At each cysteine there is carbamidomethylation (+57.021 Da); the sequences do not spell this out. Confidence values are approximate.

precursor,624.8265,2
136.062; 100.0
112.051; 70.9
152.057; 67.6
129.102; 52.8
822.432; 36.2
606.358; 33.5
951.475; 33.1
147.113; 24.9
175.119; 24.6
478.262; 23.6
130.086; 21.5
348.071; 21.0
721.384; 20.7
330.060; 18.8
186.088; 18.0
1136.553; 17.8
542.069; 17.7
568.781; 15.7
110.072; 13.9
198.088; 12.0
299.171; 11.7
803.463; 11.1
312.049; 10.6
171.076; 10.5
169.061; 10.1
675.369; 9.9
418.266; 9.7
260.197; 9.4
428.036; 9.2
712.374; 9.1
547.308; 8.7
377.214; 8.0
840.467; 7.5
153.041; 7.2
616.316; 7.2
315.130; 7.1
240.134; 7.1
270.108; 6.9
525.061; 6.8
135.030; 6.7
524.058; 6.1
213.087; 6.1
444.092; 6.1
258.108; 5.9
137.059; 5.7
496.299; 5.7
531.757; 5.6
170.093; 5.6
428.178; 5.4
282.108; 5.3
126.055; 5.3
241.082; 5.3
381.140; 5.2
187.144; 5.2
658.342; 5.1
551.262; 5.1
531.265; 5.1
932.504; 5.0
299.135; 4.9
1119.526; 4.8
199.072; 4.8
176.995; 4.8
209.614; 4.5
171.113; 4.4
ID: QSTEKQEGTLK - 0.90
Chemical formula: C51H89N15O21
Monoisotopic mass: 1247.6357 Da
Precursor mass error: +2.2 ppm
Intensity explained: 20%
Bonds covered: 7 of 10
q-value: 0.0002
From protein: A-kinase anchor protein 12 (Akap12, Q9WTQ5)
Position in protein: 220-230
Observed mass: 1247.638 Da
Order taken from the database: Q1-T3, G8-T9
Ions assigned: 147.113 is y1+, 260.197 is y2+, 418.266 is y4+, 547.308 is y5+, 675.369 is y6+, 803.463 is y7+, 932.504 is y8+, 129.102 is y1-H2O+, 130.086 is y1-NH3+, 658.342 is y6-NH3+, 198.088 is b2-H2O+, 199.072 is b2-NH3+, 299.135 is b3-H2O+, 428.178 is b4-H2O+, 616.316 is parent-NH3++

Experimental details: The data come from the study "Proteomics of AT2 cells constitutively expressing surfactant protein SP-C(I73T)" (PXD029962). Taxon: Mus musculus. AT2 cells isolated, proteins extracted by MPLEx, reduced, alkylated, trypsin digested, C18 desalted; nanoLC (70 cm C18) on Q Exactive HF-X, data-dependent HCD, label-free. Recorded for this sample: strain: C57BL/6J; material: isolated lung alveolar type 2 cells; genotype: wild type (WT/CreERT). Protease for the digest: trypsin. Tandem mass spectra were obtained by HCD.